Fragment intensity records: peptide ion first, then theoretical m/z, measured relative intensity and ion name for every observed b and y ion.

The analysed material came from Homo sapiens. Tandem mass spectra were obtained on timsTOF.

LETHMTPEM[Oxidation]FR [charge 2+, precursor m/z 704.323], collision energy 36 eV
```text
344.182 58 "b3"
481.241 11 "b4"
598.265 100 "y4"
612.281 60 "b5"
695.318 72 "y5"
713.329 49 "b6"
796.366 54 "y6"
927.406 32 "y7"
1064.465 65 "y8"
```

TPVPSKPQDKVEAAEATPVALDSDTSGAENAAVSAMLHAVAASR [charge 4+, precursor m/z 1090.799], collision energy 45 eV
```text
298.176 64 "b3"
404.225 80 "y4"
503.294 63 "y5"
513.779 75 "y10^2+"
653.854 80 "b12^2+"
677.867 66 "y14^2+"
824.931 90 "b16^2+"
875.455 88 "b17^2+"
950.494 100 "b9"
957.479 67 "y20^2+"
973.515 8 "b19^2+"
1009.034 63 "b20^2+"
1113.583 32 "y11"
1116.021 84 "y23^2+"
1123.089 62 "b22^2+"
1172.563 13 "y24^2+"
1306.143 54 "y27^2+"
1306.700 73 "b12"
```

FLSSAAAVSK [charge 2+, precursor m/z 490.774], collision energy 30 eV
```text
234.145 34 "y2"
333.213 25 "y3"
404.250 27 "y4"
475.287 32 "y5"
506.261 30 "b5"
546.325 39 "y6"
577.298 19 "b6"
633.357 24 "y7"
720.389 100 "y8"
833.473 15 "y9"
```

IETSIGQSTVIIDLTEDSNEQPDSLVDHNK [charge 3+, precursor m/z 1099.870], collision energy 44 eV
```text
344.182 100 "b3"
398.215 76 "y3"
513.242 58 "y4"
544.298 27 "b5"
812.426 22 "y7"
1152.564 72 "y10"
1349.146 53 "y24^2+"
1377.657 42 "y25^2+"
```

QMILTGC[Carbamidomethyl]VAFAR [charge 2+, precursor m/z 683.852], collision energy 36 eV
```text
464.262 100 "y4"
723.361 69 "y6"
780.382 100 "y7"
881.430 82 "y8"
994.514 83 "y9"
```

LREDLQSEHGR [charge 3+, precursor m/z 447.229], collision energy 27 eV
```text
369.199 91 "y3"
471.225 56 "y8^2+"
498.242 100 "y4"
514.262 67 "b4"
585.274 51 "y5"
627.346 93 "b5"
755.405 75 "b6"
```

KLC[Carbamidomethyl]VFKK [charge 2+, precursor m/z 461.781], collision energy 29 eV
```text
242.186 59 "b2"
275.208 41 "y2"
402.217 28 "b3"
422.276 47 "y3"
501.285 39 "b4"
521.345 42 "y4"
648.354 17 "b5"
681.375 77 "y5"
776.449 34 "b6"
794.459 100 "y6"
```

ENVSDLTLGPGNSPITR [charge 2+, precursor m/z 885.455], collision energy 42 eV
```text
244.093 48 "b2"
343.161 55 "b3"
486.303 30 "y4"
545.220 39 "b5"
573.336 30 "y5"
658.304 48 "b6"
687.378 36 "y6"
759.352 29 "b7"
841.453 58 "y8"
872.436 52 "b8"
898.474 100 "y9"
929.457 59 "b9"
1011.558 48 "y10"
1112.606 48 "y11"
1225.690 37 "y12"
```

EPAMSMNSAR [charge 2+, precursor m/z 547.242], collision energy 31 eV
```text
447.231 55 "y4"
578.271 31 "y5"
665.304 100 "y6"
796.344 48 "y7"
867.381 82 "y8"
```